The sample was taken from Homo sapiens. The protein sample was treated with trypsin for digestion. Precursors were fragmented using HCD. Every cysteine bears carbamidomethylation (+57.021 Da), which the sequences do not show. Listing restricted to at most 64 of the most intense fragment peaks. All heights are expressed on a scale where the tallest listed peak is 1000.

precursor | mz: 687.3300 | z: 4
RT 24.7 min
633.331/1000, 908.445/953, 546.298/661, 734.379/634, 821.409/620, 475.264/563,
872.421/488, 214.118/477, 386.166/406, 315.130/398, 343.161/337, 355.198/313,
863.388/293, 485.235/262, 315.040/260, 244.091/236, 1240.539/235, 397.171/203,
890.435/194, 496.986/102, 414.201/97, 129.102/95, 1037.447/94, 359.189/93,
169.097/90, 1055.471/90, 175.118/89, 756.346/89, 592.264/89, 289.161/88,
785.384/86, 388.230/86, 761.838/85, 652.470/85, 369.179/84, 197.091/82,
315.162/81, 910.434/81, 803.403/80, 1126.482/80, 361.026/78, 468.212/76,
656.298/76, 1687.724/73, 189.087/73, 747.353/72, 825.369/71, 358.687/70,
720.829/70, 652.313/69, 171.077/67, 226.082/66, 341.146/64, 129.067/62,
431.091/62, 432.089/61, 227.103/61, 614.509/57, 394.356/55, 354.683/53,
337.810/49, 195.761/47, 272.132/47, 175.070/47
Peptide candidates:
  VNEAAPEKPQDDSGTAGGISSTSASVNR as its M+1 isotope, probability 85%
Formula: C110H181N35O47; Monoisotopic mass: 2744.2849 Da; Share of listed intensity explained: 76%; Bonds covered: 13 of 27; Species: Homo sapiens
Peak annotations: 633.331: y6; 908.445: y9; 546.298: y5; 734.379: y7; 821.409: y8; 475.264: y4; 214.118: b2; 386.166: int. NEAA; 315.130: int. NEA; 343.161: b3; 355.198: int. PEK; 485.235: b5; 244.091: int. NE; 397.171: b4-NH3; 890.435: y9-H2O; 414.201: b4; 359.189: y7-H2O++ iso1; 169.097: int. AP; 175.118: y1; 289.161: y2; 388.230: y3; 761.838: b15-NH3++; 369.179: int. EAAP; 197.091: b2-NH3; 315.162: a3; 910.434: b19-H2O++; 803.403: y8-H2O; 468.212: b5-NH3; 189.087: int. ST; 825.369: b17-H2O++; 358.687: y7-H2O++; 171.077: int. ST-H2O; 226.082: int. NE-H2O; 341.146: int. PQD; 129.067: int. AG; 227.103: int. PE; 272.132: y2-NH3; 175.070: int. SS